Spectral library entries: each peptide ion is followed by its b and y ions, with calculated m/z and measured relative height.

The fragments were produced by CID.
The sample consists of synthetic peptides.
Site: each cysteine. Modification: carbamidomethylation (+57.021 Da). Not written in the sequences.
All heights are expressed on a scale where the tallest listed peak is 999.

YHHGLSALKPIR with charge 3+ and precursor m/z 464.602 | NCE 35
144.605 1 y2 2+
175.119 15 y1
193.132 3 y3 2+
248.109 1 b4 2+
257.179 14 y4 2+
288.203 4 y2
301.130 513 b2
304.651 4 b5 2+
313.721 7 y5 2+
348.167 5 b6 2+
349.240 12 y6 2+
383.685 18 b7 2+
385.256 170 y3
392.756 33 y7 2+
438.188 53 b3
440.227 36 b8 2+
449.298 14 y8 2+
477.808 184 y9 2+
495.210 4 b4
504.275 9 b9 2+
513.351 55 y4
546.338 999 y10 2+
552.801 2 b10 2+
608.294 8 b5
609.343 16 b11 2+
614.867 26 y11 2+
626.435 26 y5
695.326 3 b6
697.472 11 y6
766.363 14 b7
784.504 27 y7
879.447 43 b8
897.588 13 y8
954.609 12 y9
1007.542 2 b9

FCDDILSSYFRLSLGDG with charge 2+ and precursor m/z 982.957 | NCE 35
308.106 58 b2
361.172 115 y4
423.133 110 b3
448.204 94 y5
514.264 7 y9 2+
538.160 165 b4
557.780 19 y10 2+
561.288 91 y6
601.296 23 y11 2+
651.244 222 b5
657.838 36 y12 2+
702.816 99 b11 2+
714.380 57 y13 2+
717.389 406 y7
759.358 110 b12 2+
764.328 336 b6
771.894 81 y14 2+
802.874 234 b13 2+
851.360 338 b7
859.416 370 b14 2+
864.457 568 y8
887.927 171 b15 2+
909.422 167 y16 2+
938.392 578 b8
1027.521 344 y9
1101.456 145 b9
1114.553 455 y10
1201.585 999 y11
1248.524 151 b10
1314.669 570 y12
1404.625 242 b11
1427.753 120 y13
1517.709 362 b12
1542.780 72 y14
1604.741 332 b13
1657.807 138 y15
1717.825 27 b14

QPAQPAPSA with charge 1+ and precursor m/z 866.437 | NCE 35
274.140 233 y3
297.156 228 b3
345.177 12 y4
425.214 302 b4
442.230 999 y5
522.267 15 b5
570.288 231 y6
593.304 546 b6
641.325 140 y7
690.357 29 b7
738.378 66 y8
777.389 153 b8

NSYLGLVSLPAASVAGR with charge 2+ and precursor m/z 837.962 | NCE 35
303.178 13 y3
365.146 59 b3
402.246 13 y4
421.248 1 y9 2+
478.230 29 b4
489.278 42 y5
514.298 3 y11 2+
535.251 14 b5
560.315 24 y6
599.351 1 y13 2+
631.352 91 y7
648.335 102 b6
655.893 8 y14 2+
728.405 999 y8
737.425 78 y15 2+
747.404 254 b7
780.941 10 y16 2+
841.489 4 y9
928.521 685 y10
947.520 177 b9
1027.589 338 y11
1044.572 7 b10
1115.609 6 b11
1140.674 52 y12
1186.647 18 b12
1197.695 188 y13
1273.679 12 b13
1310.779 48 y14
1372.747 3 b14
1443.784 17 b15
1473.842 4 y15
1500.806 5 b16

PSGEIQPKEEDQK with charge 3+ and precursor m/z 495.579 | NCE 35
147.113 7 y1
185.092 52 b2
242.114 24 b3
260.124 4 y4 2+
275.171 332 y2
324.645 1 y5 2+
371.156 104 b4
388.693 5 y6 2+
390.198 20 y3
437.219 94 y7 2+
483.748 31 b9 2+
484.240 120 b5
501.249 27 y8 2+
519.241 21 y4
548.269 24 b10 2+
557.791 89 y9 2+
605.783 999 b11 2+
612.299 206 b6
622.312 21 y10 2+
648.284 41 y5
650.823 605 y11 2+
669.812 21 b12 2+
694.339 469 y12 2+
709.352 29 b7
776.378 7 y6
837.446 13 b8
873.431 108 y7
966.489 2 b9
1001.490 5 y8
1095.532 4 b10
1114.574 30 y9
1210.559 1 b11
1243.616 1 y10

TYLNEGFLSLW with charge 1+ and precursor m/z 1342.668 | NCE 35
405.213 11 y3
492.245 12 b4
518.297 45 y4
621.288 25 b5
665.366 49 y5
678.309 23 b6
722.387 63 y6
825.378 134 b7
851.430 85 y7
938.462 257 b8
965.473 73 y8
1025.494 267 b9
1078.557 135 y9
1138.578 999 b10
1241.620 6 y10

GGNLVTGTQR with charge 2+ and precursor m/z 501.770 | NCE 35
175.119 20 y1
229.093 80 b3
303.178 50 y2
331.185 5 y6 2+
342.177 267 b4
387.727 4 y7 2+
404.225 81 y3
441.246 472 b5
444.749 22 y8 2+
461.247 395 y4
542.293 200 b6
562.294 999 y5
599.315 34 b7
661.363 563 y6
700.362 21 b8
774.447 49 y7
828.421 26 b9
888.490 1 y8

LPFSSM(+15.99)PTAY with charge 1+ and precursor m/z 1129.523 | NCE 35
354.166 9 y3
358.213 37 b3
445.245 74 b4
451.219 357 y4
532.277 58 b5
598.254 155 y5
679.312 999 b6
685.286 36 y6
772.318 72 y7
776.365 21 b7
877.412 176 b8
919.387 95 y8
948.450 971 b9
1016.439 220 y9

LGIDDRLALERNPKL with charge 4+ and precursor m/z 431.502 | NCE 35
132.102 4 y1
171.113 21 b2
260.197 1 y2
284.197 6 b3
290.512 1 y7 3+
314.191 10 y8 3+
314.200 10 y5 2+
335.680 1 b6 2+
351.885 1 y9 3+
357.250 4 y3
399.224 75 b4
403.919 23 y10 3+
418.238 1 b11 3+
435.264 1 y7 2+
442.261 347 y11 3+
456.253 5 b12 3+
470.782 4 y8 2+
480.604 102 y12 3+
484.282 1 b9 2+
488.604 2 b13 3+
514.251 2 b5
518.298 359 y13 3+
527.324 2 y9 2+
537.306 999 y14 3+
548.803 4 b10 2+
605.375 6 y10 2+
627.394 9 y5
662.888 3 y11 2+
670.352 1 b6
683.875 5 b12 2+
720.402 9 y12 2+
756.436 1 y6
796.449 1 b14 2+
854.473 2 b8
869.520 1 y7
940.557 1 y8
1096.600 1 b10

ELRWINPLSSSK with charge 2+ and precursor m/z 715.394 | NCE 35
234.145 36 y2
243.134 4 b2
309.676 1 y6 2+
321.177 74 y3
399.235 56 b3
406.724 4 b6 2+
408.209 134 y4
423.240 2 y8 2+
455.251 52 b7 2+
511.793 30 b8 2+
516.280 4 y9 2+
521.293 13 y5
555.309 25 b9 2+
585.314 36 b4
594.330 37 y10 2+
618.346 274 y6
642.341 22 b11 2+
650.872 999 y11 2+
698.398 185 b5
732.389 107 y7
812.441 351 b6
845.473 36 y8
909.494 19 b7
1022.578 263 b8
1031.552 95 y9
1109.610 142 b9
1187.653 28 y10
1196.642 80 b10
1283.674 96 b11
1300.737 5 y11